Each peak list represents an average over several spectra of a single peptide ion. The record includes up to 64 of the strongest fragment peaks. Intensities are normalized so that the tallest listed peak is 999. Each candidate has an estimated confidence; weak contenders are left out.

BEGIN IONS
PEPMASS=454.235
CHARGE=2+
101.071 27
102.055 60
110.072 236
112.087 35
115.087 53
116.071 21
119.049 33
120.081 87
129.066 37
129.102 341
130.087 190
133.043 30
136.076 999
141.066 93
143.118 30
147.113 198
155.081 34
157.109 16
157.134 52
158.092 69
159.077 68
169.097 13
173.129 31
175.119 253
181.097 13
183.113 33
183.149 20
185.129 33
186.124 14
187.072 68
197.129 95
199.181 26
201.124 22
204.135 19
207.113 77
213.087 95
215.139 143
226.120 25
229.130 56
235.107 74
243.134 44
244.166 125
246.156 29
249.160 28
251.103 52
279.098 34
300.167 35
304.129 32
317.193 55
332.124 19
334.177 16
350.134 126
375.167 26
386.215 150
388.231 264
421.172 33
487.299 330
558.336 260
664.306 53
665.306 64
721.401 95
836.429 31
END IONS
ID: ADYAVAAAR (almost certain, 99%)
Matched intensity: 54% | Order not shown by the fragments: none
Peak assignments: immonium R-NH3 112.087; immonium Y 136.076; y1-H2O 157.109; y1-NH3 158.092; a2 159.077; y1 175.119; b2 187.072; internal YA-CO 207.113; y2-NH3 229.130; internal YA 235.107; y2 246.156; internal DY-CO 251.103; internal DY 279.098; y3-NH3 300.167; y3 317.193; b3-H2O 332.124; internal YAV 334.177; b3 350.134; y4 388.231; b4 421.172; y5 487.299; y6 558.336; y7 721.401; y8 836.429

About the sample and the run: Sample source (organism): Escherichia coli. The experiment used HCD for fragmentation.